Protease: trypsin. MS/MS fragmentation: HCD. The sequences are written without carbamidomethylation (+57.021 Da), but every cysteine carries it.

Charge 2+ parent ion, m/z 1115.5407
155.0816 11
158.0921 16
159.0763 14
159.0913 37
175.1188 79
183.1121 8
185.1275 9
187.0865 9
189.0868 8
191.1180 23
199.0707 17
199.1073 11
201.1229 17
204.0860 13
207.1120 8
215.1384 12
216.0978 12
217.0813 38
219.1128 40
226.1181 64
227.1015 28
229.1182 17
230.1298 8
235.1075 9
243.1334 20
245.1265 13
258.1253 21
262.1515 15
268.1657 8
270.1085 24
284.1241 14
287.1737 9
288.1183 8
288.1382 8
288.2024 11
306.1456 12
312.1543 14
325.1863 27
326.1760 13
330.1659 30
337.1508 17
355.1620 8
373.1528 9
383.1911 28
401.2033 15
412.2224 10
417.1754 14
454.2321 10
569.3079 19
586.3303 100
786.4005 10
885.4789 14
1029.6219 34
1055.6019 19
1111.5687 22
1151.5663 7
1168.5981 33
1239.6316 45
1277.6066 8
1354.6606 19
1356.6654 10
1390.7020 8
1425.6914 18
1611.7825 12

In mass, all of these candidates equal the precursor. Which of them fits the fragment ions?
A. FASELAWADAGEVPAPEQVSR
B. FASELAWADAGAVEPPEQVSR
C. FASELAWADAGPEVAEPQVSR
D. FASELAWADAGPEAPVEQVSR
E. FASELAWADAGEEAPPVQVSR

(C)
Matched b and y ions: 11 for A, 10 for B, 13 for C, 11 for D and 10 for E.

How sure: 0.99
Labelled peaks:
| m/z | ion |
|---|---|
| 155.0816 | internal GP |
| 158.0921 | y1-NH3 |
| 159.0763 | internal AS |
| 159.0913 | W immonium |
| 175.1188 | y1 |
| 185.1275 | internal LA |
| 189.0868 | internal SE-CO |
| 191.1180 | a2 |
| 199.0707 | internal SE-H2O |
| 199.1073 | internal PE-CO |
| 201.1229 | internal EV-CO |
| 215.1384 | internal EL-CO |
| 217.0813 | internal SE |
| 219.1128 | b2 |
| 226.1181 | internal PQ |
| 227.1015 | internal PE |
| 229.1182 | internal EV |
| 230.1298 | internal AW-CO |
| 243.1334 | internal EL |
| 245.1265 | y2-NH3 |
| 258.1253 | internal AW |
| 262.1515 | y2 |
| 270.1085 | internal ASE-H2O |
| 284.1241 | internal GPE |
| 288.1183 | internal ASE |
| 288.1382 | b3-H2O |
| 306.1456 | b3 |
| 312.1543 | internal SEL-H2O |
| 325.1863 | internal PQV |
| 330.1659 | internal SEL |
| 337.1508 | internal EPQ-H2O |
| 355.1620 | internal EPQ |
| 373.1528 | internal WAD |
| 383.1911 | internal GPEV |
| 401.2033 | internal ASEL |
| 412.2224 | internal PQVS |
| 417.1754 | b4-H2O |
| 454.2321 | internal EPQV |
| 569.3079 | y5-NH3 |
| 586.3303 | y5 |
| 786.4005 | y7 |
| 885.4789 | y8 |
| 1111.5687 | y10 |
| 1151.5663 | y11-NH3 |
| 1168.5981 | y11 |
| 1239.6316 | y12 |
| 1354.6606 | y13 |
| 1425.6914 | y14 |
| 1611.7825 | y15 |